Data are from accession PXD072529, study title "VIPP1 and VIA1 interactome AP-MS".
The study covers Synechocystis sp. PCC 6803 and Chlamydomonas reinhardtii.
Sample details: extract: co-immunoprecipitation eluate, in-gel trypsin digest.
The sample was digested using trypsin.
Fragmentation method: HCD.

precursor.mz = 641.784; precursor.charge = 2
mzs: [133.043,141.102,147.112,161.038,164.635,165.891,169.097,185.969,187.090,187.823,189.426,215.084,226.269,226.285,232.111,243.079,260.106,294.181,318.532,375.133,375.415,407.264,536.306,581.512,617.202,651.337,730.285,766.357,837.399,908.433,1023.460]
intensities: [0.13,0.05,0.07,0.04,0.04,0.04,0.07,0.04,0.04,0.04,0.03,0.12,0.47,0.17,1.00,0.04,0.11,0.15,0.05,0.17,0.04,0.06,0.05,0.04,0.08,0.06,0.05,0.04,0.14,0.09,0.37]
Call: C(+57.02)VDAADDEIFK
Estimated confidence: 0.99
Formula: C54H83N13O21S
Theoretical neutral mass: 1281.5547 Da
Matched intensity: 62%
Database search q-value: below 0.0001
Protein: ATP synthase gamma chain, chloroplastic (ATPC, P12113)
Protein's organism: Chlamydomonas reinhardtii
Measured neutral mass: 1281.553 Da
Matched peaks: [(133.043, "a1+"), (147.112, "y1+"), (232.111, "a2+"), (260.106, "b2+"), (294.181, "y2+"), (375.133, "b3+"), (407.264, "y3+"), (536.306, "y4+"), (651.337, "y5+"), (766.357, "y6+"), (837.399, "y7+"), (908.433, "y8+"), (1023.460, "y9+")]